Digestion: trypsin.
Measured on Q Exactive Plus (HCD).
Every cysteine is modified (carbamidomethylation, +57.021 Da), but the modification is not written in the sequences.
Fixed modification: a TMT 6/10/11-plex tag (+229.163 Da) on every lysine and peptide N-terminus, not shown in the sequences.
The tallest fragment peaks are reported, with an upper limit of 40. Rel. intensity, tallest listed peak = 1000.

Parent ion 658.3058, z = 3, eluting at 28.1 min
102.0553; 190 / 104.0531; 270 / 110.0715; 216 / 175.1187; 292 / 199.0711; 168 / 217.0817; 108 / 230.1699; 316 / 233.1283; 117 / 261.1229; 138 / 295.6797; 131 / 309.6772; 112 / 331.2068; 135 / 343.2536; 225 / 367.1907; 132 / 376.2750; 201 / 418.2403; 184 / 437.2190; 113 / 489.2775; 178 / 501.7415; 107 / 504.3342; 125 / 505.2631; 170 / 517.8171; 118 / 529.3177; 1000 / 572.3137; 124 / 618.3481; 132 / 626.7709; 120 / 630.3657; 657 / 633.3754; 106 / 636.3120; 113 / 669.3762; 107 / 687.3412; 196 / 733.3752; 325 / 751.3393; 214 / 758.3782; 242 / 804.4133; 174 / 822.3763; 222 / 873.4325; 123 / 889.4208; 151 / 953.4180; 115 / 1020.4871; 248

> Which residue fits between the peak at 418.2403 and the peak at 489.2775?
The gap is 71.0372, which matches alanine (A), residue mass 71.0371.

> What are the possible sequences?
AM[+15.9949]GLDASEMADM[+15.9949]ASGVR
Probability: 0.99

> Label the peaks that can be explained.
175.1187 → y1+
331.2068 → y3+
418.2403 → y4+
489.2775 → y5+
636.3120 → y6+
751.3393 → y7+
822.3763 → y8+
953.4180 → y9+
505.2631 → b3+
618.3481 → b4+
733.3752 → b5+
804.4133 → b6+
1020.4871 → b8+
572.3137 → y6-CH4SO+
687.3412 → y7-CH4SO+
758.3782 → y8-CH4SO+
889.4208 → y9-CH4SO+
669.3762 → b5-CH4SO+
873.4325 → b7-H2O+
102.0553 → Imm-E
104.0531 → Imm-M
230.1699 → whole tag

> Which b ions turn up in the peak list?
b3, b4, b5, b6 and b8.

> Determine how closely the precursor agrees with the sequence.
The calculated m/z equals 658.3040; accordingly, the error equals +2.7 ppm.

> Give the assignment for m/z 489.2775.
m/z 489.2775 = y5+; the last 5 residues (ASGVR), charge 1+.

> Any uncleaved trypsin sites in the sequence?
Missed sites: 0.